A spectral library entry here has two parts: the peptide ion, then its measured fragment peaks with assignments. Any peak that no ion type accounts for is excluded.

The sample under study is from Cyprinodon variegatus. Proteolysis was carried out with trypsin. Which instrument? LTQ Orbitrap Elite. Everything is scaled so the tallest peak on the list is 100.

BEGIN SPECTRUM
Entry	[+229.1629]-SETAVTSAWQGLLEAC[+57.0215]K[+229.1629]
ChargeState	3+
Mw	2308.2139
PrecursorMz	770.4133
1) 159.092  88 "imm W"
2) 186.088  8 "internal QG"
3) 230.170  40 "cleaved tag"
4) 299.171  4 "internal QGL"
5) 315.146  11 "internal WQ"
6) 317.202  5 "b1+"
7) 372.168  9 "internal WQG"
8) 376.276  24 "y1+"
9) 446.247  11 "b2+"
10) 536.306  41 "y2+"
11) 547.292  24 "b3+"
12) 590.336  11 "a4+"
13) 607.344  50 "y3+"
14) 618.330  100 "b4+"
15) 689.403  13 "a5+"
16) 717.399  60 "b5+"
17) 736.387  43 "y4+"
18) 818.447  37 "b6+"
19) 849.469  26 "y5+"
20) 887.466  46 "b7-H2O+"
21) 905.478  35 "b7+"
22) 958.503  20 "b8-H2O+"
23) 962.546  7 "y6+"
24) 976.513  67 "b8+"
25) 1019.573  33 "y7+"
26) 1134.591  8 "a9+"
27) 1147.629  9 "y8+"
28) 1162.587  7 "b9+"
29) 1347.675  24 "b11+"
END SPECTRUM
Confidence: secure, 99%

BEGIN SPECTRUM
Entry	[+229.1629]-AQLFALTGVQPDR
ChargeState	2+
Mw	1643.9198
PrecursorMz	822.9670
1) 101.071  11 "imm Q"
2) 112.087  8 "imm R-NH3"
3) 175.119  60 "y1+"
4) 230.170  100 "cleaved tag"
5) 273.213  34 "a1+"
6) 301.207  43 "b1+"
7) 370.172  40 "y3-NH3+"
8) 387.198  20 "y3+"
9) 401.271  26 "a2+"
10) 429.266  90 "b2+"
11) 514.354  17 "a3+"
12) 542.349  27 "b3+"
13) 671.348  13 "y6+"
14) 689.416  45 "b4+"
15) 760.454  54 "b5+"
16) 772.391  8 "y7+"
17) 873.536  22 "b6+"
18) 1031.603  16 "b8+"
19) 1103.581  36 "y10+"
END SPECTRUM
Confidence: secure, 99%

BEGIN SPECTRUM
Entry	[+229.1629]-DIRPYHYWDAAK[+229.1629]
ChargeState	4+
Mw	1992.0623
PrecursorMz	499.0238
1) 110.071  58 "imm H"
2) 136.076  57 "imm Y"
3) 159.092  64 "imm W"
4) 230.170  50 "cleaved tag"
5) 345.197  26 "b1+"
6) 356.221  5 "b4++"
7) 376.275  54 "y1+"
8) 437.753  18 "b5++"
9) 447.313  47 "y2+"
10) 458.281  5 "b2+"
11) 518.350  21 "y3+"
12) 587.814  8 "b7++"
13) 597.354  10 "b3-NH3+"
14) 633.378  24 "y4+"
15) 738.365  7 "b9++"
16) 802.432  5 "y5-NH3+"
17) 846.504  31 "a5+"
18) 857.466  8 "b5-NH3+"
19) 874.492  6 "b5+"
20) 983.562  100 "a6+"
21) 1011.557  76 "b6+"
END SPECTRUM
Confidence: secure, 99%